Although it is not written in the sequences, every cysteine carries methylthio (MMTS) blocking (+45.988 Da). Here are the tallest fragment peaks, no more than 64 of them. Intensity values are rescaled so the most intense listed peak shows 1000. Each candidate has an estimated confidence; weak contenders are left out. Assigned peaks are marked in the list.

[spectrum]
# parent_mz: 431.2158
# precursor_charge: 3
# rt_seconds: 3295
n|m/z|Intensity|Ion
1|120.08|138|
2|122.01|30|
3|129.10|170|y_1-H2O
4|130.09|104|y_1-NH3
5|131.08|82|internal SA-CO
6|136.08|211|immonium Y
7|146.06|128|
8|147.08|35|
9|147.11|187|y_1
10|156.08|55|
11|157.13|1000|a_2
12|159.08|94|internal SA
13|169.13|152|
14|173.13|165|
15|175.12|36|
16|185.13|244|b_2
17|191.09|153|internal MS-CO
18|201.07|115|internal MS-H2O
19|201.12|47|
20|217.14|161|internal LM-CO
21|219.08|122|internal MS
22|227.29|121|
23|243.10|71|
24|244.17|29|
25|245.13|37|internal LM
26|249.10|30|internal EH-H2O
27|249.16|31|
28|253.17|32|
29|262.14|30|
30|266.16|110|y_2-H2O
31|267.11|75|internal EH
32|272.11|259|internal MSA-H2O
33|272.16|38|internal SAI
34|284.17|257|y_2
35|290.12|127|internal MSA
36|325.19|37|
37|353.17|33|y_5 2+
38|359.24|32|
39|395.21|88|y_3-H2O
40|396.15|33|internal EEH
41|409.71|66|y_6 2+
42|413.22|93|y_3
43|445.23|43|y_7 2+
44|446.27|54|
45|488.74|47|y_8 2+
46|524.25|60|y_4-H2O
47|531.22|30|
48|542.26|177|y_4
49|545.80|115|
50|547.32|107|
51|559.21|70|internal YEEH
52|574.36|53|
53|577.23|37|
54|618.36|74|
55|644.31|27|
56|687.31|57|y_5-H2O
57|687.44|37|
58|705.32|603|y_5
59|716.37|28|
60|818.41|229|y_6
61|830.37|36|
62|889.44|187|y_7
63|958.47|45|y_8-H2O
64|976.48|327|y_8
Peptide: ALMSAIYEEHK
Posterior probability: 70%
Alternative assignments: AIMSAIYEEHK, 25%
These differ only by I and L, which have the same mass.
Measured neutral mass: 1290.626 Da

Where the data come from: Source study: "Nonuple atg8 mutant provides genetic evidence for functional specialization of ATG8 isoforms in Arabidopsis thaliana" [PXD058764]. Sample species: Arabidopsis thaliana. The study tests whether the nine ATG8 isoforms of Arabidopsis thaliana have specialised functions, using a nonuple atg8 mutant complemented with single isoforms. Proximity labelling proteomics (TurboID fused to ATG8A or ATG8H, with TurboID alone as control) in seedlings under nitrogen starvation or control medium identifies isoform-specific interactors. Experimental condition: strain: Col-0; material: seedlings, 7-day-old; extract: streptavidin pull-down of biotinylated proteins, on-bead trypsin digest. Digestion enzyme: trypsin. The mass spectrometer used was Orbitrap Exploris 480, with HCD as the fragmentation method.